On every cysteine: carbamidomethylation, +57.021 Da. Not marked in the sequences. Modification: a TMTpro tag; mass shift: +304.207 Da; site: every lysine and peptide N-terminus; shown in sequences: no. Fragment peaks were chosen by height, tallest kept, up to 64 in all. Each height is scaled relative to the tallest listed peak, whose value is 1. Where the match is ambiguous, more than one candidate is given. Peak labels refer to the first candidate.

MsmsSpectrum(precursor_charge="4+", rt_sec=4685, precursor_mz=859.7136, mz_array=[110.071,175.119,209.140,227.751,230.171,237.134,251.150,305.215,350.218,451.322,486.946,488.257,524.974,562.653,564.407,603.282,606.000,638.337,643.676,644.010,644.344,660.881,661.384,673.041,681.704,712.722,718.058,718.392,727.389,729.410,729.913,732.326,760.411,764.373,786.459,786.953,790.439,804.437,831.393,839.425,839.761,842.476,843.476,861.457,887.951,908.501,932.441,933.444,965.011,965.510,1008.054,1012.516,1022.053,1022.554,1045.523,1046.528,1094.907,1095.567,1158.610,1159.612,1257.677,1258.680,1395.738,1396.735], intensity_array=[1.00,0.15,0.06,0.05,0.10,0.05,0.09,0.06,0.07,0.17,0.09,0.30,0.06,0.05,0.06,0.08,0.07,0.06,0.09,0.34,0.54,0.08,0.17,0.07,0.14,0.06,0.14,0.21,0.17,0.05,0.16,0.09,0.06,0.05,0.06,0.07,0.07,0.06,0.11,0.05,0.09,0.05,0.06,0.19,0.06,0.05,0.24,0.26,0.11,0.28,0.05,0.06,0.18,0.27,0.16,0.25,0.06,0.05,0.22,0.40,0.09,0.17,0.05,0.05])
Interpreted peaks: 175.119 (y1), 488.257 (y4), 603.282 (y5), 732.326 (y6), 831.393 (y7), 932.441 (y8), 1045.523 (y9), 1158.610 (y10), 1257.677 (y11), 660.881 (b6(2+)), 729.410 (b7(2+)), 965.011 (b11(2+)), 643.676 (b11(3+)), 350.218 (internal LHV), 110.071 (Imm-H), 305.215 (intact tag), 933.444 (y8+i)
Interpretation: GKPNWEHLNEDLHVLITVEDAQNR
Match confidence: 0.99
Other possibilities: -
Formula: C139[13C]14H241N39[15N]4O46; Mass error: +1.8 ppm; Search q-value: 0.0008; Taxon: Homo sapiens

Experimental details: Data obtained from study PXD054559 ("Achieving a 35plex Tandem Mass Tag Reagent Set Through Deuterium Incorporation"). Derived from Homo sapiens. The sample: material: cells. Cleaved with trypsin. The fragments were produced by HCD.